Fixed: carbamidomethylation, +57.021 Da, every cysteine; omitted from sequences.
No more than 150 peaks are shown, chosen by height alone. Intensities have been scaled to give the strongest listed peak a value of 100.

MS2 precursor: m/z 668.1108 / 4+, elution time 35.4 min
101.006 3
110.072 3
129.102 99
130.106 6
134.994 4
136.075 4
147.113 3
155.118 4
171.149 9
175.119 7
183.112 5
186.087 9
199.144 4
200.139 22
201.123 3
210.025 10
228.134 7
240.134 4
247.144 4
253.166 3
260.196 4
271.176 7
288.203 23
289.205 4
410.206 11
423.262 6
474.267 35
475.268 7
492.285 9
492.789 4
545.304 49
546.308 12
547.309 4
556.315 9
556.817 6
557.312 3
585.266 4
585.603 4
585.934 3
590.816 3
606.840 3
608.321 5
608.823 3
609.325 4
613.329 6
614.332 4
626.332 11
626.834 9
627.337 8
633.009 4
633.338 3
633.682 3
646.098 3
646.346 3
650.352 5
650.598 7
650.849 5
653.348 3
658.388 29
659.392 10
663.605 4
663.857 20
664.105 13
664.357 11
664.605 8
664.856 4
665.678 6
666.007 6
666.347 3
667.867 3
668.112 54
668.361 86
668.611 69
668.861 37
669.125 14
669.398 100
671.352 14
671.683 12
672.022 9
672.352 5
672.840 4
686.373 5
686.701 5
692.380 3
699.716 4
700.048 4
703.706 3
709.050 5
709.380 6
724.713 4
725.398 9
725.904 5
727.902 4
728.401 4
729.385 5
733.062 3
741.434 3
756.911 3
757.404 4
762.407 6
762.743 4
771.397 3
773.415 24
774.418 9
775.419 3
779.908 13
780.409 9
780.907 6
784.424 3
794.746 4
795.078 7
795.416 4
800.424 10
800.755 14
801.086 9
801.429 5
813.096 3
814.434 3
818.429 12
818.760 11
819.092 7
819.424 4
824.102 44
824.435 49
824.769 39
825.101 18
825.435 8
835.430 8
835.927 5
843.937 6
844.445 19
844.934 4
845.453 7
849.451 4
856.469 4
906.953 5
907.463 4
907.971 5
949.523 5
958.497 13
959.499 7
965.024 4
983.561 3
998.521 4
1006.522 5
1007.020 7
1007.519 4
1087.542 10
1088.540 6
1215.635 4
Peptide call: AKANLDKNKQTLEKENADLAGELR
Reliability: 99%
PTMs: none
Molecular formula: C112H193N35O40
Matched intensity: 68%
Backbone bonds with an ion: 20 of 23
Protein match: Myosin-11 (MYH11, P35749)
Residues: 1218-1241
Neutral mass: 2668.414 Da
Order not fixed by the main ion series: K7-K9, G21-E22
What each peak is: y1 at 175.119; b2-NH3 at 183.112; AN internal at 186.087; b2 at 200.139; NL internal at 228.134; b3-H2O at 253.166; b3 at 271.176; y2 at 288.203; y2 iso1 at 289.205; y4 at 474.267; y4 iso1 at 475.268; b9^2 at 492.285; b9^2 iso1 at 492.789; y5 at 545.304; y5 iso1 at 546.308; y5 iso2 at 547.309; b10^2 at 556.315; b10^2 iso1 at 556.817; b11^2 at 606.840; y11^2 at 608.321; y11^2 iso1 at 608.823; y11^2 iso2 at 609.325; b6 at 613.329; b6 iso1 at 614.332; b17^3 at 633.009; b17^3 iso1 at 633.338; y23^4 at 650.352; y23^4 iso1 at 650.598; y23^4 iso2 at 650.849; y6 at 658.388; y6 iso1 at 659.392; parent-H2O^4 at 663.605; parent-NH3^4 at 663.857; parent-NH3^4 iso1 at 664.105; parent-NH3^4 iso2 at 664.357; parent-NH3^4 iso3 at 664.605; parent^4 at 668.112; parent^4 iso1 at 668.361; parent^4 iso2 at 668.611; parent^4 iso3 at 668.861; b18^3 at 671.352; b18^3 iso1 at 671.683; b18^3 iso2 at 672.022; b18^3 iso3 at 672.352; y12^2 at 672.840; y18^3 at 686.373; b19^3 at 709.050; b19^3 iso1 at 709.380; y19^3 at 724.713; b13^2 at 727.902; b13^2 iso1 at 728.401; y13^2 at 729.385; y20^3 at 762.407; y20^3 iso1 at 762.743; y14-NH3^2 at 771.397; y7 at 773.415; y7 iso1 at 774.418; y7 iso2 at 775.419; y14^2 at 779.908; y14^2 iso1 at 780.409; y14^2 iso2 at 780.907; b22^3 at 794.746; b22^3 iso1 at 795.078; b22^3 iso2 at 795.416; y21^3 at 800.424; y21^3 iso1 at 800.755; y21^3 iso2 at 801.086; y22^3 at 824.102; y22^3 iso1 at 824.435; y22^3 iso2 at 824.769; y22^3 iso3 at 825.101; y15-NH3^2 at 835.430; y15-NH3^2 iso1 at 835.927; y15^2 at 843.937; y8 at 844.445; y8 iso1 at 845.453; b15^2 at 856.469; y9 at 958.497; y9 iso1 at 959.499; b9 at 983.561; b18^2 at 1006.522; b18^2 iso1 at 1007.020; b18^2 iso2 at 1007.519; y10 at 1087.542; y10 iso1 at 1088.540; y11 at 1215.635

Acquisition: The analysed material came from Homo sapiens. Experimental condition: run type: fraction series; material: ureter tissue; clinical group: healthy; extract: whole tissue protein extract, OFFGel isoelectric focusing prefractionation, tryptic digest; method: Q Exactive, 120 min reversed-phase gradient, DDA; fraction: OFFGel fraction 9. The peptides come from proteins digested with trypsin. The fragments were produced by HCD.